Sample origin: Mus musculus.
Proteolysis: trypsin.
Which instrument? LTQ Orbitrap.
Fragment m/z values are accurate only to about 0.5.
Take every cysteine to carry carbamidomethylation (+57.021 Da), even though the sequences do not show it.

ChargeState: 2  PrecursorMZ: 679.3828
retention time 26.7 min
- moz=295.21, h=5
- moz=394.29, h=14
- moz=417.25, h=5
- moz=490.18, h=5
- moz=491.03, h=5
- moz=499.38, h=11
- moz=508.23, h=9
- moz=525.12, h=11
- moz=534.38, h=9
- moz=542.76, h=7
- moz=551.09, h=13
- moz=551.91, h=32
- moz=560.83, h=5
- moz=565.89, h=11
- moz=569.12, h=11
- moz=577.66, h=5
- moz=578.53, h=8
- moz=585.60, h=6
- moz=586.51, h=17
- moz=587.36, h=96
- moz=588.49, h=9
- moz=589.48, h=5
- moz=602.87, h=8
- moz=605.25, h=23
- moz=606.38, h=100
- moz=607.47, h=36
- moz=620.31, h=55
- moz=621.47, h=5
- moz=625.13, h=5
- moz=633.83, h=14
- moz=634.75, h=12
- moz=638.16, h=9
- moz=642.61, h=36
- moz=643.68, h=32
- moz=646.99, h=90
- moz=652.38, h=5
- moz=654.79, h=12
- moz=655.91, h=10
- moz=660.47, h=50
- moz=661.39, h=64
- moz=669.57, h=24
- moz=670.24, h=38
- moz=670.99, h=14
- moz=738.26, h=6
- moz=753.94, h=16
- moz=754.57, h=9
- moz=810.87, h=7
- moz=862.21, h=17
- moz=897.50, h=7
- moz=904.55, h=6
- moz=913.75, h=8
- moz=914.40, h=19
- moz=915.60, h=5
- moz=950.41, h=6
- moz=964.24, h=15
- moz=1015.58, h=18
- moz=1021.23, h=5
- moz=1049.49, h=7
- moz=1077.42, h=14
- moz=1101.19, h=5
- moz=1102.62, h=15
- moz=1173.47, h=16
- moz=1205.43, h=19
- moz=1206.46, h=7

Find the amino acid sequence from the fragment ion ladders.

The precursor ion (m/z 679.3828, charge 2+) has a neutral mass of 1356.751 Da.

y fragments, read from the C-terminus, starting with one water and one proton (19.018):
y? 394.29: +375.27 = a gap that this step does not resolve
y? 620.31: +226.02 = possibly E + P, or L/I + L/I
y? 754.57: +134.26 = a gap that this step does not resolve
y? 914.40: +159.83 = C(+57.02)
y? 1015.58: +101.18 = T
y? 1102.62: +87.04 = S
y? 1173.47: +70.85 = A
MH+ exceeds the last y ion by 184.29, corresponding to possibly A + L/I, or P + S

The b-ion series, read from the N-terminus, with a start of 1.007 (one proton):
b? 738.26: +737.25 = a gap that this step does not resolve
b? 964.24: +225.98 = possibly E + P, or L/I + L/I
b? 1077.42: +113.18 = L/I
b? 1205.43: +128.01 = K/Q
MH+ - H2O - last b ion: 134.32 = a gap that this step does not resolve

These singly charged ions give only part of the sequence: [gap 184.29]ASTC[gap 134.26][gap 225.98]L(K/Q)[gap 134.32]. Each L may be isoleucine.

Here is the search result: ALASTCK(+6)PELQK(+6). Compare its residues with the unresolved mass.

184.29 Da is AL, whose residues add up to 184.121.
134.26 Da is K(+6), whose residues add up to 134.115.
225.98 Da is PE, whose residues add up to 226.095.
134.32 Da is K(+6), whose residues add up to 134.115.
The whole peptide comes to 1356.747 Da, against 1356.751 measured.

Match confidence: 99%
Marked peaks:
y10^2+: 587.36
y5: 620.31
p-H2O^2+: 670.24
y9^2+: 551.91
y7: 914.40
b11: 1205.43
y8: 1015.58
y10: 1173.47
b9: 964.24
y9: 1102.62
y3: 394.29
b10: 1077.42
y8-H2O^2+: 499.38
y8^2+: 508.23
y6: 754.57
b11 isotope: 1206.46
y7-NH3: 897.50
y9-H2O^2+: 542.76
a10: 1049.49
b7: 738.26
y5 isotope: 621.47
y7 isotope: 915.60